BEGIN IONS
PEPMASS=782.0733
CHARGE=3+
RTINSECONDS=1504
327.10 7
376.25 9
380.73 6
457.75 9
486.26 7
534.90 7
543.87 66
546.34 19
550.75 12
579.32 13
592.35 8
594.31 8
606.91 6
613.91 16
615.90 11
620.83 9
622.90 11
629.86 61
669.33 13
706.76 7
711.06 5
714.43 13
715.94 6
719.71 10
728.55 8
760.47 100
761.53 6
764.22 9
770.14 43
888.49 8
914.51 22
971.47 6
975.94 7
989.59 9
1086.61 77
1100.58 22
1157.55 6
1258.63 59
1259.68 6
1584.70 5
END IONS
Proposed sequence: [+229.1629]-SASAPAAEGEGTPTQPASEK[+229.1629] (firm)
Mods: a TMT 6/10/11-plex tag on the N-terminus and a TMT 6/10/11-plex tag on K20; Intensity explained: 84%; Bond coverage: 11 of 19; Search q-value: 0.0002; Protein: Protein DEK (DEK, P35659); Protein positions: 2-21; Protein's organism: Homo sapiens; Measured neutral mass: 2343.198 Da; Order taken from the database: S1-A4, P5-A6, A7-E8, G9-E10, P16-A17, S18-E19
Fragment ions: 376.25 = y1 | 380.73 = y5²⁺ | 457.75 = b8²⁺ | 543.87 = y8²⁺ | 546.34 = b4 | 550.75 = b10²⁺ | 579.32 = b11²⁺ | 592.35 = y3 | 594.31 = y9²⁺ | 613.91 = y10-H2O²⁺ | 620.83 = b12-H2O²⁺ | 622.90 = y10²⁺ | 629.86 = b12²⁺ | 669.33 = b13-H2O²⁺ | 706.76 = y12-H2O²⁺ | 714.43 = b6 | 715.94 = y12²⁺ | 760.47 = y5 | 761.53 = y5 M+1 | 888.49 = y6 | 914.51 = b8 | 975.94 = b19-H2O²⁺ | 989.59 = y7 | 1086.61 = y8 | 1100.58 = b10 | 1157.55 = b11 | 1258.63 = b12 | 1259.68 = b12 M+1 | 1584.70 = b15

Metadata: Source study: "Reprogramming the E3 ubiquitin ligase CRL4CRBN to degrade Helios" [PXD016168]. Sampled organism(s): Homo sapiens. The sample: run type: fraction series; strain: Jurkat; material: cells; health: T-cell acute lymphoblastic leukemia cell line; time: 4 hours; tmt channels: vehicle (DMSO) x3, ALV1 1 µM, ALV2 1 µM; fraction: 4. Proteins were digested with trypsin. The mass spectrometer used was Orbitrap Fusion Lumos, with CID as the fragmentation method. Fragments were measured at unit resolution, so match them within 0.5 m/z.